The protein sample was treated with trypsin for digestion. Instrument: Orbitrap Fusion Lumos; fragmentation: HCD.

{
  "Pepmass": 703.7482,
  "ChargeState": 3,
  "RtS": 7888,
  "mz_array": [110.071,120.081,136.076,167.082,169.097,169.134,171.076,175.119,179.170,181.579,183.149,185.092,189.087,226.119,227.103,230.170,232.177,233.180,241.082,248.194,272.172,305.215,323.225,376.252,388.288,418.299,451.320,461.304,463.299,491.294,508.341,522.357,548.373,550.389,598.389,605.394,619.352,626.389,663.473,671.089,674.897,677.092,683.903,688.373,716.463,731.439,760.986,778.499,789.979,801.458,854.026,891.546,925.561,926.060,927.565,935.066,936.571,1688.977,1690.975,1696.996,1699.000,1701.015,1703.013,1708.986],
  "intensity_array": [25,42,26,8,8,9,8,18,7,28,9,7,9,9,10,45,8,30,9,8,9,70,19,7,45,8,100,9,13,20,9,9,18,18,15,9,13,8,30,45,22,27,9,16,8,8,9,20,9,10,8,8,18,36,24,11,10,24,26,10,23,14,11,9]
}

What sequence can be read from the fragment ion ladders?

Precursor m/z = 703.7482, charge = 3+, neutral mass = 2108.223 Da.

y series, read from the C-terminus, beginning at water plus a proton (19.018):
y1 451.320: +432.302 = K(+304.21)
y2 550.389: +99.069 = V
y3 663.473: +113.084 = L/I
y4 778.499: +115.026 = D
The last y ion falls 1330.73 short of MH+, which corresponds to residues not identified by this step

For the b series, read from the N-terminus and start from a proton (1.007):
b1 491.294: +490.287 = W with the terminal +304.21
b2 619.352: +128.058 = Q

Between the cleavages of b 619.352 and y 778.499, by the precursor mass: 712.39 = residues not identified by this step

These steps get as far as [TMTpro]-WQ(712.39 Da)DLVK[TMTpro], leaving the gaps open. L is written for L/I.

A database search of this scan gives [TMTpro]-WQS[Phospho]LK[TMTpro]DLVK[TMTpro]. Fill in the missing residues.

712.39 Da is S[Phospho]LK[TMTpro], whose residues add up to 712.385.
Calculated mass 2108.222 Da; observed 2108.223 Da.

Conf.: confident
Assignments:
- y1 +K[TMTpro], 451.320
- y2 +V, 550.389
- y3 +L, 663.473
- y4 +D, 778.499
- b1 +[TMTpro]-W, 491.294
- b2 +Q, 619.352
- y8-H3PO4^2, 760.986
- b3-H3PO4, 688.373
- b4-H3PO4, 801.458
- b6-H3PO4^2, 674.897
- b7-H3PO4^2, 731.439
- a1, 463.299
- precursor-H3PO4^3, 671.089
- whole tag, 305.215